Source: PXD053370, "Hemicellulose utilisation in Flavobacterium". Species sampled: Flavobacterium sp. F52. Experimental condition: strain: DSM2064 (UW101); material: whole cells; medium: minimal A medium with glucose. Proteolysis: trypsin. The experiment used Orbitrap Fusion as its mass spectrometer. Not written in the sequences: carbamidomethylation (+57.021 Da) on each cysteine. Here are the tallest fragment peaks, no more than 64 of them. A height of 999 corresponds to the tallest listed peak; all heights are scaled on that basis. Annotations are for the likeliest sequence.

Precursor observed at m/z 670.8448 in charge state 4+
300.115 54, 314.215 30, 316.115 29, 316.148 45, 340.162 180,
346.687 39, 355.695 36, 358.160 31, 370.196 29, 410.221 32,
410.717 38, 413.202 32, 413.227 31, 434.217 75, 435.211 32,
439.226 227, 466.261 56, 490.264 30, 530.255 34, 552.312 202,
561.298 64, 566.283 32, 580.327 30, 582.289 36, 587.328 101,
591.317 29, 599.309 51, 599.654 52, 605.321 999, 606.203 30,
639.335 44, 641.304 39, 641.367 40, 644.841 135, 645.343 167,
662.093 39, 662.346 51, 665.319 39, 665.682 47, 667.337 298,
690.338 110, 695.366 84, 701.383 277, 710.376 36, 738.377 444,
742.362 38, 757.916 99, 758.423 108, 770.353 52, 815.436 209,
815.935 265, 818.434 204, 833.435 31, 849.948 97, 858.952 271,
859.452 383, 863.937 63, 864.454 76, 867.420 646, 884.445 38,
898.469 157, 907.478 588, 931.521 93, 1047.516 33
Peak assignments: {"y4": 490.264, "y5 +A": 561.298, "y6 +E": 690.338, "y7 +K": 818.434, "y8 +I": 931.521, "y8(2+)": 466.261, "y10(2+) +EI": 587.328, "y11(2+) +D": 644.841, "y12(2+) +I": 701.383, "y13(2+) +L": 757.916, "y14(2+) +D": 815.436, "y15(2+) +S": 858.952, "y16(2+) +P": 907.478, "y16(3+)": 605.321, "b3 +TTH": 340.162, "b4 +V": 439.226, "b5 +L": 552.312, "b6 +D": 667.337, "b7 +A": 738.377, "b8 +E": 867.420, "b8(2+)": 434.217, "y15-H2O(2+)": 849.948, "y16-H2O(2+)": 898.469, "internal DAE": 316.115, "internal SDL": 316.148, "internal IDE": 358.160, "internal PSDL": 413.202, "y11(2+) 13C": 645.343, "y13(2+) 13C": 758.423, "y14(2+) 13C": 815.935, "y15(2+) 13C": 859.452}
Potential peptides:
1. TTHVLDAEPSDLIDEIIKEAESVR (99%)
Formula: C115H190N30O43
Calculated monoisotopic mass: 2679.3603 Da
Error: -3.8 ppm
Explained intensity: 83%
Backbone bonds with an ion: 17 of 23
Observed mass: 2679.350 Da